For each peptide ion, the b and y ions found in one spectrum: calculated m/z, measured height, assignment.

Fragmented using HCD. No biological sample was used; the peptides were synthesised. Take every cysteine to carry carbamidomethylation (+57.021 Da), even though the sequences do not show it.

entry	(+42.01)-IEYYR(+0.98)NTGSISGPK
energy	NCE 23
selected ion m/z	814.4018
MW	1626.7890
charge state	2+
• 244.166  9 <y2>
• 285.145  69 <b2>
• 301.187  22 <y3>
• 388.219  28 <y4>
• 448.208  93 <b3>
• 501.303  8 <y5>
• 509.270  6 <y10++>
• 588.335  15 <y6>
• 590.801  19 <y11++>
• 611.271  37 <b4>
• 645.357  43 <y7>
• 664.312  12 <b11++>
• 672.333  47 <y12++>
• 736.854  15 <y13++>
• 746.404  32 <y8>
• 768.356  2 <b5>
• 860.447  100 <y9>
• 882.399  1 <b6>
• 1017.532  56 <y10>
• 1180.596  36 <y11>
• 1327.616  2 <b11>
• 1343.659  9 <y12>
$$$$

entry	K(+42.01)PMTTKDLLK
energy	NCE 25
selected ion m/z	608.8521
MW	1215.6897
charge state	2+
• 147.113  59 <y1>
• 260.197  18 <y2>
• 268.166  30 <b2>
• 373.281  48 <y3>
• 399.206  26 <b3>
• 475.273  37 <y8++>
• 479.257  19 <b8++>
• 488.308  16 <y4>
• 500.254  8 <b4>
• 523.799  100 <y9++>
• 535.799  29 <b9++>
• 717.451  23 <y6>
• 818.498  46 <y7>
• 844.423  39 <b7>
• 949.539  64 <y8>
• 957.507  28 <b8>
• 1046.591  96 <y9>
• 1070.591  89 <b9>
$$$$

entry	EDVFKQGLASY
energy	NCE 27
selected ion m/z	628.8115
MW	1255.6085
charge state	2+
• 182.081  70 <y1>
• 245.077  42 <b2>
• 269.113  100 <y2>
• 340.150  10 <y3>
• 344.145  22 <b3>
• 457.243  4 <y8++>
• 459.240  2 <b8++>
• 491.214  5 <b4>
• 494.759  3 <b9++>
• 506.777  4 <y9++>
• 510.256  2 <y5>
• 538.275  2 <b10++>
• 619.309  2 <b5>
• 638.314  6 <y6>
• 747.367  3 <b6>
• 766.409  27 <y7>
• 804.389  5 <b7>
• 913.478  38 <y8>
• 917.473  10 <b8>
• 988.510  21 <b9>
• 1012.546  12 <y9>
• 1075.542  6 <b10>
• 1127.573  2 <y10>
$$$$

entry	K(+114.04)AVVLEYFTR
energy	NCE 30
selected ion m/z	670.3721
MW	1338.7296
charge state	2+
• 175.119  5 <y1>
• 276.167  5 <y2>
• 314.182  24 <b2>
• 413.251  53 <b3>
• 423.235  8 <y3>
• 512.319  18 <b4>
• 586.298  18 <y4>
• 625.403  7 <b5>
• 715.341  28 <y5>
• 754.446  5 <b6>
• 828.425  61 <y6>
• 917.509  2 <b7>
• 927.493  87 <y7>
• 1026.562  100 <y8>
• 1097.599  30 <y9>
$$$$

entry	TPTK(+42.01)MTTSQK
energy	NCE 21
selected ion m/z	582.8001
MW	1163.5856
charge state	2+
• 147.113  67 <y1>
• 199.108  26 <b2>
• 275.171  6 <y2>
• 300.155  6 <b3>
• 362.203  12 <y3>
• 463.251  7 <y4>
• 470.261  24 <b4>
• 483.750  97 <y8++>
• 532.276  100 <y9++>
• 564.299  29 <y5>
• 601.301  9 <b5>
• 695.339  48 <y6>
• 865.445  25 <y7>
• 966.492  33 <y8>
• 1018.487  44 <b9>
$$$$

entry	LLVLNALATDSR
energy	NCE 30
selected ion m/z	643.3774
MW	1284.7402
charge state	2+
• 175.119  3 <y1>
• 227.175  100 <b2>
• 262.151  29 <y2>
• 326.244  47 <b3>
• 377.178  4 <y3>
• 439.328  4 <b4>
• 478.226  12 <y4>
• 480.759  2 <y9++>
• 530.293  1 <y10++>
• 549.263  37 <y5>
• 553.371  2 <b5>
• 586.835  1 <y11++>
• 624.408  6 <b6>
• 662.347  40 <y6>
• 733.384  30 <y7>
• 847.427  66 <y8>
• 960.511  53 <y9>
• 1059.579  32 <y10>
• 1172.663  2 <y11>
$$$$

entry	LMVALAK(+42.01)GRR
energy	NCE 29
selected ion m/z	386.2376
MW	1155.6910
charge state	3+
• 175.119  8 <y1>
• 245.132  9 <b2>
• 315.196  3 <y5++>
• 371.738  12 <y6++>
• 388.242  2 <y3>
• 407.256  38 <y7++>
• 456.791  100 <y8++>
• 522.311  44 <y9++>
• 558.347  1 <y4>
• 629.384  4 <y5>
• 742.468  1 <y6>
• 813.505  2 <y7>
$$$$

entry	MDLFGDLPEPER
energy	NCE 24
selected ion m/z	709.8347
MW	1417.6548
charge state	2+
• 175.119  8 <y1>
• 247.075  31 <b2>
• 360.159  48 <b3>
• 401.214  23 <y3>
• 507.227  11 <b4>
• 530.257  9 <y4>
• 586.801  15 <y10++>
• 627.310  100 <y5>
• 679.276  15 <b6>
• 740.394  29 <y6>
• 792.360  20 <b7>
• 855.421  22 <y7>
• 912.442  83 <y8>
• 1059.510  50 <y9>
• 1172.595  9 <y10>
• 1287.622  3 <y11>
$$$$

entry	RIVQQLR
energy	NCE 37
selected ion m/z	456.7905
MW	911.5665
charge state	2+
• 175.119  100 <y1>
• 249.163  16 <b4++>
• 270.192  11 <b2>
• 288.203  8 <y2>
• 313.193  3 <b5++>
• 369.261  35 <b3>
• 416.262  8 <y3>
• 497.319  54 <b4>
• 544.320  22 <y4>
• 625.378  59 <b5>
• 643.389  73 <y5>
• 738.462  18 <b6>
• 756.473  60 <y6>
$$$$

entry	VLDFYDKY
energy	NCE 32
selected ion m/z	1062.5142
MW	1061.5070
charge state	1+
• 213.160  23 <b2>
• 310.176  32 <y2>
• 328.187  100 <b3>
• 425.203  28 <y3>
• 475.255  19 <b4>
• 588.266  20 <y4>
• 638.318  7 <b5>
• 735.335  20 <y5>
• 753.345  7 <b6>
• 850.362  12 <y6>
• 881.440  3 <b7>
• 963.446  4 <y7>
$$$$

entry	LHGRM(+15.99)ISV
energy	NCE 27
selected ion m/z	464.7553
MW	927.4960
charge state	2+
• 118.086  7 <y1>
• 205.118  10 <y2>
• 251.150  52 <b2>
• 306.158  8 <b5++>
• 362.700  21 <b6++>
• 406.216  35 <b7++>
• 408.213  100 <y7++>
• 464.273  17 <b4>
• 678.360  81 <y6>
• 724.392  7 <b6>
• 811.424  3 <b7>
• 815.419  9 <y7>
$$$$

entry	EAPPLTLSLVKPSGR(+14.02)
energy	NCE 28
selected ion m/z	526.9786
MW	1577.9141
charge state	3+
• 201.087  5 <b2>
• 215.624  5 <y4++>
• 279.672  5 <y5++>
• 429.264  5 <y8++>
• 430.241  40 <y4>
• 485.806  8 <y9++>
• 536.330  23 <y10++>
• 558.336  12 <y5>
• 592.872  15 <y11++>
• 641.398  100 <y12++>
• 657.404  8 <y6>
• 689.924  63 <y13++>
• 857.520  8 <y8>
• 1071.652  3 <y10>
$$$$

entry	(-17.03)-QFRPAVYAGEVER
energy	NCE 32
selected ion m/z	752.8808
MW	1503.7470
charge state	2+
• 175.119  100 <y1>
• 259.108  4 <b2>
• 304.162  3 <y2>
• 403.230  18 <y3>
• 415.209  39 <b3>
• 458.737  3 <b8++>
• 487.248  3 <b9++>
• 545.780  8 <y10++>
• 583.299  2 <b5>
• 589.294  9 <y5>
• 623.831  2 <y11++>
• 660.331  14 <y6>
• 682.367  9 <b6>
• 823.394  26 <y7>
• 845.430  7 <b7>
• 916.468  7 <b8>
• 922.463  11 <y8>
• 973.489  8 <b9>
• 993.500  4 <y9>
• 1090.553  38 <y10>
• 1102.532  26 <b10>
• 1201.600  5 <b11>
• 1330.643  21 <b12>
$$$$